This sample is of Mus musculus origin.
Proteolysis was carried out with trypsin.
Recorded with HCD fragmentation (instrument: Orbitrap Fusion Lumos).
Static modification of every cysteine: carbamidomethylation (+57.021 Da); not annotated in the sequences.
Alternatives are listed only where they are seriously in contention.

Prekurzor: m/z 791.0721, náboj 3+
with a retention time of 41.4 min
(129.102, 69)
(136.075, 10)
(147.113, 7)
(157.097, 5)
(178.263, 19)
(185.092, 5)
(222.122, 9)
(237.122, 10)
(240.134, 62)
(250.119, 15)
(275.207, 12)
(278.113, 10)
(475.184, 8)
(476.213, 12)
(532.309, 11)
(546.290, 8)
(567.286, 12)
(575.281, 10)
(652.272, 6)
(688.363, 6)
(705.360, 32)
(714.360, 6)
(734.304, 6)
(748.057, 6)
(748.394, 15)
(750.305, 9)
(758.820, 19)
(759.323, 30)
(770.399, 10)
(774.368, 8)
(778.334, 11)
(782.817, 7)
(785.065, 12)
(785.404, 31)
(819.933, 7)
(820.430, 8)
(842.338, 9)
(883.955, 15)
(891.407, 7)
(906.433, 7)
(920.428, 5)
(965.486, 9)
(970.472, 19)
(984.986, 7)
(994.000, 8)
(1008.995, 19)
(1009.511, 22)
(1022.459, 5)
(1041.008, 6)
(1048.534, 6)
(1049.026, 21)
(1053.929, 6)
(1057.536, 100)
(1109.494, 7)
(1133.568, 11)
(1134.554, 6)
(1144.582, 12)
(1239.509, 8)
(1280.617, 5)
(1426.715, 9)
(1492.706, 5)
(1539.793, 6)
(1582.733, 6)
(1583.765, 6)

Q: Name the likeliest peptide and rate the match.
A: {"EKPSYQVINWRPPEDQEKK": "99%"}

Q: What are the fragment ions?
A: 1057.536 y17++; 129.102 y1-H2O; 240.134 b2-H2O; 705.360 y17+++; 785.404 precursor-NH3+++; 1008.995 y16++; 970.472 y8; 883.955 y14++; 748.394 y18+++ M+1; 785.065 precursor-H2O+++; 476.213 int PSYQ; 275.207 y2; 532.309 y4; 136.075 Y immonium; 770.399 y12++; 575.281 int PSYQV; 1426.715 y11; 965.486 y15++; 820.430 y13++ M+1; 819.933 y13++; 147.113 y1; 1048.534 y17-H2O++; 748.057 y18+++; 1539.793 y12; 688.363 int PSYQVI; 157.097 int PS-CO; 185.092 int PS